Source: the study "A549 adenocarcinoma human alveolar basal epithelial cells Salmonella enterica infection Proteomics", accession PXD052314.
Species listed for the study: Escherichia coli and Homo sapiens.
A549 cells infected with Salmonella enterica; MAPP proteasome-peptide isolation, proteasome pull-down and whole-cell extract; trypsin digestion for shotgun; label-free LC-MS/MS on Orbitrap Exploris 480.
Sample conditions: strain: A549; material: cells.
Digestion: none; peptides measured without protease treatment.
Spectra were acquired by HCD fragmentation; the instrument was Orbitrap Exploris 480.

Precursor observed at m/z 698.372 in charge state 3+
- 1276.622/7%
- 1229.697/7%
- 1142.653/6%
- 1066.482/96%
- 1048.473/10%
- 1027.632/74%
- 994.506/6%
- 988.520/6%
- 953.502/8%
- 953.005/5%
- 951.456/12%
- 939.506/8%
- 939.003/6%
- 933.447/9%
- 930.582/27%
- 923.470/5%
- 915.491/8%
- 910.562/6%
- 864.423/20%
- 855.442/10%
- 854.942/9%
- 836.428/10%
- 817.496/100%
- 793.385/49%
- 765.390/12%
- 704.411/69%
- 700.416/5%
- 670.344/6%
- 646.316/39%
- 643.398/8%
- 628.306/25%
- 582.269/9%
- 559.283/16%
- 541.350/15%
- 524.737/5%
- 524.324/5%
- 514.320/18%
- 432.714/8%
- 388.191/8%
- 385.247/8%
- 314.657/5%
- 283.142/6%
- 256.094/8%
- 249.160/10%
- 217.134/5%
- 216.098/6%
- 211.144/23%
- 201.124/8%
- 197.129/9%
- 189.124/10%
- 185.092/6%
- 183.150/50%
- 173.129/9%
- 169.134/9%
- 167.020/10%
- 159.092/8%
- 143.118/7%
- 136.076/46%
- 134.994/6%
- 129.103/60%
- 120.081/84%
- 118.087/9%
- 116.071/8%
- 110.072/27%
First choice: RTATESFASDPILYRPVAV
Certainty: 0.99
Mods: none; Formula: C94H149N25O29; Share of listed intensity explained: 80%; Bonds covered: 13 of 18; Organism: Homo sapiens; Residues the ladder does not order: R1-E5, P16-V17
Interpreted peaks:
118.09: y1
189.12: y2
385.25: y4
541.35: y5
704.41: y6
817.50: y7
930.58: y8
1027.63: y9
514.32: y9++
1142.65: y10
1229.70: y11
559.28: b5
646.32: b6
793.39: b7
864.42: b8
432.71: b8++
951.46: b9
1066.48: b10
582.27: b11++
1276.62: b12
854.94: b15++
953.01: b17++
988.52: b18++
524.32: y5-NH3
628.31: b6-H2O
314.66: b6-H2O++
388.19: b7-H2O++
933.45: b9-H2O
1048.47: b10-H2O
524.74: b10-H2O++
765.39: a7
836.43: a8
169.13: internal PV-CO
183.15: internal PI-CO
197.13: internal PV
211.14: internal PI
643.40: internal PILYR
120.08: F immonium
136.08: Y immonium
855.44: b15++ isotope
953.50: b17++ isotope